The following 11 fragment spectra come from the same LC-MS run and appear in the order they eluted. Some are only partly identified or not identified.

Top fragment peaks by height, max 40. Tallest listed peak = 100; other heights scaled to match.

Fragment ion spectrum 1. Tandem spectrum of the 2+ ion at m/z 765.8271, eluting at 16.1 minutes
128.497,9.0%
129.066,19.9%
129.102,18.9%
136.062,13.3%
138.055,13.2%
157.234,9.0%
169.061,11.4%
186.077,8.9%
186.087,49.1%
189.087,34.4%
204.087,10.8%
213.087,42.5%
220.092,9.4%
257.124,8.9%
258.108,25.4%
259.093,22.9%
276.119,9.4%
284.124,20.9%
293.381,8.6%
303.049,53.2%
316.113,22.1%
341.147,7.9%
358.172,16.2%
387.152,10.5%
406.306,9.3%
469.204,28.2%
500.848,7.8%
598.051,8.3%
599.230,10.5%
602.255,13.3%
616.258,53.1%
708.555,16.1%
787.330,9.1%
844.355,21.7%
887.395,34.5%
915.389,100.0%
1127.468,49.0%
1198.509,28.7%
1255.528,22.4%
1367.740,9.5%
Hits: {"DDQSRQGGAPDAGQE": "99%"}
Modifications: none
Mass error: +3.5 ppm
Intensity explained: 70%
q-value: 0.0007
Organism: Homo sapiens
Peak assignments: [(129.07, "internal GA"), (186.09, "internal QG"), (213.09, "internal PD"), (257.12, "internal AGQ"), (258.11, "y2-H2O"), (259.09, "y2-NH3"), (276.12, "y2"), (284.12, "internal APD"), (316.11, "y3-NH3"), (341.15, "internal GAPD"), (387.15, "y4-NH3"), (469.20, "internal PDAGQ"), (599.23, "y6-NH3"), (602.26, "b5"), (616.26, "y6"), (787.33, "b7"), (844.36, "b8"), (887.40, "a9"), (915.39, "b9"), (1127.47, "b11"), (1198.51, "b12"), (1255.53, "b13")]

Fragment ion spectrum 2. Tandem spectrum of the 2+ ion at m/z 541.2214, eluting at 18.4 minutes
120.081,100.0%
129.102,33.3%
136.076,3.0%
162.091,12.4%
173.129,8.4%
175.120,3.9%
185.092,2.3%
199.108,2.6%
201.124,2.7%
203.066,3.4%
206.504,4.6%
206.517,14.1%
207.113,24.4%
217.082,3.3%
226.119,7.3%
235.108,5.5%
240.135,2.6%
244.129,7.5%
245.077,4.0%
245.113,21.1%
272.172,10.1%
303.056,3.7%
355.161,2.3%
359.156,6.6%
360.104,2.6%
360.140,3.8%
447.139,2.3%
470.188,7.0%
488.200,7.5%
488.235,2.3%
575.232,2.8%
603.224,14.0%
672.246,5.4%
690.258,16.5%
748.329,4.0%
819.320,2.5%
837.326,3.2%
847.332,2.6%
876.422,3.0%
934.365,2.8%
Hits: {"FSDEDKDPE": "85%"}
Modifications: none
Mass error: +3.2 ppm
Intensity explained: 55%
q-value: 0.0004
Organism: Homo sapiens
Peak assignments: [(120.08, "F immonium"), (203.07, "internal SD"), (207.11, "a2"), (217.08, "internal DE-CO"), (235.11, "b2"), (244.13, "internal DK"), (245.08, "internal DE"), (245.11, "y2"), (359.16, "internal DKD"), (360.10, "internal DED"), (360.14, "y3"), (447.14, "internal SDED"), (488.20, "internal DEDK"), (488.24, "y4"), (819.32, "b7-H2O"), (837.33, "b7"), (847.33, "y7")]

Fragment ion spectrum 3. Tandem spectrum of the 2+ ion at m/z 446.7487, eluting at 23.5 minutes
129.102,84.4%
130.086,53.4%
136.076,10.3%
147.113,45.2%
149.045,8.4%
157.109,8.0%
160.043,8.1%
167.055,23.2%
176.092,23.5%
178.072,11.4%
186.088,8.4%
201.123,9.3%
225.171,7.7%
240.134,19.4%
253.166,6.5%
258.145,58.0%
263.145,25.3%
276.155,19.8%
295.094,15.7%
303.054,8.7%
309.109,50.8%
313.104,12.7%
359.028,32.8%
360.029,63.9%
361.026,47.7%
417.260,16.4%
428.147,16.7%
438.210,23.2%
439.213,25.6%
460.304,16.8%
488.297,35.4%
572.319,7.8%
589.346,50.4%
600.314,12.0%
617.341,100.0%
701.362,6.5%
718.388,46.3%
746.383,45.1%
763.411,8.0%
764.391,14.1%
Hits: {"RLFAEEK": "95%"}
Modifications: none
Mass error: +1.6 ppm
Intensity explained: 54%
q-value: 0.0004
Organism: Homo sapiens
Peak assignments: [(129.10, "y1-H2O"), (130.09, "y1-NH3"), (147.11, "y1"), (253.17, "b2-NH3"), (258.15, "y2-H2O"), (276.16, "y2"), (417.26, "b3"), (460.30, "a4"), (488.30, "b4"), (589.35, "a5"), (600.31, "b5-NH3"), (617.34, "b5"), (718.39, "a6"), (746.38, "b6")]

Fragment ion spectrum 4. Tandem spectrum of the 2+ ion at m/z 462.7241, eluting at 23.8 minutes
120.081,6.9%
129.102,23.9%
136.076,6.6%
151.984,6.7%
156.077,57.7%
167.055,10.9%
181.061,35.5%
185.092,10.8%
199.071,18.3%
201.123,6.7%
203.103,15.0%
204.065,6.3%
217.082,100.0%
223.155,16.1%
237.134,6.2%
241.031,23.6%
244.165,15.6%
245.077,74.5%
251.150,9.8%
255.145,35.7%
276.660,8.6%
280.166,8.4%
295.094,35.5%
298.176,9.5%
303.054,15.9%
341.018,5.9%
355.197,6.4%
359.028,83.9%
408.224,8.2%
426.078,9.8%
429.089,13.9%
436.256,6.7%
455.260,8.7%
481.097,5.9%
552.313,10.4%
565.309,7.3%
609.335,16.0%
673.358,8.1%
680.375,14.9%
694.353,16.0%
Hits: {"TEEYNLR": "40%", "TEENYIR": "5%"}
Another sequence also explains some of the peaks.
Peak assignments under the best match: [(136.08, "Y immonium"), (203.10, "a2"), (565.31, "y4"), (694.35, "y5")]

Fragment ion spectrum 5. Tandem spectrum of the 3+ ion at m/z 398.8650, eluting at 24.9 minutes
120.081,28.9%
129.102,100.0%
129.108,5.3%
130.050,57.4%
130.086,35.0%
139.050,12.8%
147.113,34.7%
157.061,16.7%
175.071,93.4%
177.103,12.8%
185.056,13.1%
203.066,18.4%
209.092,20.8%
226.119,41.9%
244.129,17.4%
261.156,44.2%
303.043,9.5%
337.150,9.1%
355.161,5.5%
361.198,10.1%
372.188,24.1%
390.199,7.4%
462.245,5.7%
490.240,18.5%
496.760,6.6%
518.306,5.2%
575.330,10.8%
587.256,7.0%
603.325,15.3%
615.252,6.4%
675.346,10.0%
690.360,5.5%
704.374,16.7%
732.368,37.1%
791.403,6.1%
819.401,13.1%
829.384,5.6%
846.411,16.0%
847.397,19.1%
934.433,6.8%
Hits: {"DSGFREIENK": "85%"}
Modifications: none
Mass error: +4.6 ppm
Intensity explained: 55%
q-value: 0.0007
Organism: Homo sapiens
Peak assignments: [(120.08, "F immonium"), (129.10, "y1-H2O"), (130.09, "y1-NH3"), (147.11, "y1"), (175.07, "a2"), (185.06, "b2-H2O"), (203.07, "b2"), (244.13, "y2-NH3"), (261.16, "y2"), (361.20, "internal GFR"), (372.19, "y3-H2O"), (390.20, "y3"), (490.24, "internal GFRE"), (496.76, "y8++"), (934.43, "b8")]

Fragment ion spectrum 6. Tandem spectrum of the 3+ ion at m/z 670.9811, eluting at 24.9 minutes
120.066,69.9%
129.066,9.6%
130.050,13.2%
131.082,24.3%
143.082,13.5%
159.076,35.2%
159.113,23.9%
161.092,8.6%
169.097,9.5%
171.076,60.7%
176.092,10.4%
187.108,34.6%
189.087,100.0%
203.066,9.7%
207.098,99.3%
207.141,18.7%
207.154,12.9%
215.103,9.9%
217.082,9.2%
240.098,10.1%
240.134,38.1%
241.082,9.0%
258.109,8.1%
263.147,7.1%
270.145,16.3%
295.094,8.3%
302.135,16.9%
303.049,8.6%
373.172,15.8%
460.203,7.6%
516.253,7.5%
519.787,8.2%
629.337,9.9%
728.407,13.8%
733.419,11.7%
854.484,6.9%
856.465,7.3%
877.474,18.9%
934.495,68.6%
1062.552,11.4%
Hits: {"ASVDSGSSEEQGGSSRALVST": "90%"}
Modifications: none
Mass error: +3.8 ppm
Intensity explained: 72%
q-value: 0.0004
Organism: Homo sapiens
Peak assignments: [(120.07, "y1"), (131.08, "a2"), (159.08, "b2"), (159.11, "internal SV-CO"), (169.10, "internal SV-H2O"), (187.11, "internal SV"), (189.09, "y2-H2O"), (203.07, "internal DS"), (207.10, "y2"), (215.10, "internal VD"), (217.08, "internal SE"), (240.10, "internal EQ-H2O"), (240.13, "b3-H2O"), (258.11, "internal EQ"), (302.14, "internal SVD"), (373.17, "b4"), (460.20, "b5"), (733.42, "y7"), (877.47, "y9"), (934.50, "y10"), (1062.55, "y11")]

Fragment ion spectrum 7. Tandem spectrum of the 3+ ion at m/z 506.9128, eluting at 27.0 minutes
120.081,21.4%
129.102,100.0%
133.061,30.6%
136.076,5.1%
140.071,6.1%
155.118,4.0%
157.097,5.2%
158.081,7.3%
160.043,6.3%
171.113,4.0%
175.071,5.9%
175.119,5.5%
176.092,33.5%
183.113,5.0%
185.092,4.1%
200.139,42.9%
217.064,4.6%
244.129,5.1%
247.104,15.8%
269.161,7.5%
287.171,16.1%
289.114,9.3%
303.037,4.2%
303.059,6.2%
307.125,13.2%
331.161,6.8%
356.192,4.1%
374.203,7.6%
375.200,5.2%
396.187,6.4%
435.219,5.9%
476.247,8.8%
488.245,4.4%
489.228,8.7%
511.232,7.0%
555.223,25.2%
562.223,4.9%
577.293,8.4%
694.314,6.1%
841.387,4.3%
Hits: {"TERGYSFTTTAER": "90%"}
Modifications: none
Mass error: +3.6 ppm
Intensity explained: 15%
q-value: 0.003
Peak assignments: [(120.08, "F immonium"), (136.08, "Y immonium"), (175.12, "y1"), (331.16, "y6-NH3++"), (375.20, "y3"), (476.25, "y4"), (577.29, "y5"), (694.31, "b6"), (841.39, "b7")]

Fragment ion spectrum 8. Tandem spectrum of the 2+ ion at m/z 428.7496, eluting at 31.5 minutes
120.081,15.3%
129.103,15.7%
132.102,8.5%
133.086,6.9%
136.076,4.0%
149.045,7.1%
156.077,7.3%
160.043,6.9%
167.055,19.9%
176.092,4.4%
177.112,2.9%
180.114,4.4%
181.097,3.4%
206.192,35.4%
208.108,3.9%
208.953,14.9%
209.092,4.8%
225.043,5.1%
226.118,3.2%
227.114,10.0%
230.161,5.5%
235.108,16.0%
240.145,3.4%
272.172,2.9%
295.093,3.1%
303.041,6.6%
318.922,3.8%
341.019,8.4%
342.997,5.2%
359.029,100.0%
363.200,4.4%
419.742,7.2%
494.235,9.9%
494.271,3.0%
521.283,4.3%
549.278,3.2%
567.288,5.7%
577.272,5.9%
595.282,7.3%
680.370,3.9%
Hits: no peptide assigned

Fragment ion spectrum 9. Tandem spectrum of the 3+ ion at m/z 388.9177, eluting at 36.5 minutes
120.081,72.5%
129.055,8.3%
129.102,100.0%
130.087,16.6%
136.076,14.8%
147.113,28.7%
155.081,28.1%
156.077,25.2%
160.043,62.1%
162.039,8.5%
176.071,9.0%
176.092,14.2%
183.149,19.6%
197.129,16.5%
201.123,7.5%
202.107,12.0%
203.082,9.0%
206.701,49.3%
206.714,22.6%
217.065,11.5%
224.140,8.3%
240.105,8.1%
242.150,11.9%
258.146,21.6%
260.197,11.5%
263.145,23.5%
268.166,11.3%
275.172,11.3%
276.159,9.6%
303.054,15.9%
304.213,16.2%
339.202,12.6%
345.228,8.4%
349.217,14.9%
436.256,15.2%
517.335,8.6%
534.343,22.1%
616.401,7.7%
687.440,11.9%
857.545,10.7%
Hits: {"LPPGLAVKELK": "90%"}
Modifications: none
Mass error: +3.0 ppm
Intensity explained: 27%
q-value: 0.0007
Organism: Homo sapiens
Peak assignments: [(129.10, "y1-H2O"), (130.09, "y1-NH3"), (147.11, "y1"), (183.15, "a2"), (260.20, "y2"), (517.34, "y4"), (616.40, "y5"), (687.44, "y6"), (857.55, "y8")]

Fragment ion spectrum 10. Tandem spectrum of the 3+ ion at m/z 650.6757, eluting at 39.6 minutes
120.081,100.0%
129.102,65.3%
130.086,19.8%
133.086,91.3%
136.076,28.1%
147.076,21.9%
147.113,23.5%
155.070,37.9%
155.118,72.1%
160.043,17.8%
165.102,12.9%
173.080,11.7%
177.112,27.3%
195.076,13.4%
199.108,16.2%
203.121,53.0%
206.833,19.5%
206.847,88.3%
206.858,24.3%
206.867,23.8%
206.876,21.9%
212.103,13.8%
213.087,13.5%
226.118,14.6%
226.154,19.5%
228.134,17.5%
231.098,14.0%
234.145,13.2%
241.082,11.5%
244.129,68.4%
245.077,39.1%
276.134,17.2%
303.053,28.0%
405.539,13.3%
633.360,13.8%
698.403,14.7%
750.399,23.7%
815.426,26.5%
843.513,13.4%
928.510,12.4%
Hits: {"LSDRETLLNSATTSLNSK": "90%"}
Modifications: none
Mass error: -0.7 ppm
Intensity explained: 16%
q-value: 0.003
Organism: Homo sapiens
Peak assignments: [(129.10, "y1-H2O"), (130.09, "y1-NH3"), (147.11, "y1"), (234.15, "y2"), (750.40, "y7"), (815.43, "b7"), (928.51, "b8")]

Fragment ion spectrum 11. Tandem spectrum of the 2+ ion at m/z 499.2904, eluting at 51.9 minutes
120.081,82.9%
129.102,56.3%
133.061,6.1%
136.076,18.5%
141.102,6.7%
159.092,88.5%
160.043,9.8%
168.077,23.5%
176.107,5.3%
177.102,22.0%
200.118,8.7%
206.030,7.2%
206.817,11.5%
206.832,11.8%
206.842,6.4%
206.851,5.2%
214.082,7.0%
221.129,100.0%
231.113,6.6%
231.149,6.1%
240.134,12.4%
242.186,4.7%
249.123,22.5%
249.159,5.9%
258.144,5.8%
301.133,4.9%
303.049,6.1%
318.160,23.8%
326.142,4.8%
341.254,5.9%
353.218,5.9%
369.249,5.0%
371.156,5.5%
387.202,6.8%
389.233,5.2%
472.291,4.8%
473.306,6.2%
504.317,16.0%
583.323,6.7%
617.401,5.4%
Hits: {"TFYLKVLN": "30%"}
Peak assignments: [(120.08, "F immonium"), (133.06, "y1"), (136.08, "Y immonium"), (221.13, "a2"), (231.11, "b2-H2O"), (249.12, "b2"), (341.25, "internal LKV"), (473.31, "y4"), (504.32, "internal YLKV")]

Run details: This sample is of Homo sapiens origin. Recorded for this sample: material: organoid conditioned medium; treatment: forskolin; dose: 10 µM; time: 24 h secretion after 5 days differentiation; extract: 10 kDa filtrate, endogenous peptides. Enzymatic digestion was performed using trypsin. Acquisition details: instrument Q Exactive HF, fragmentation HCD.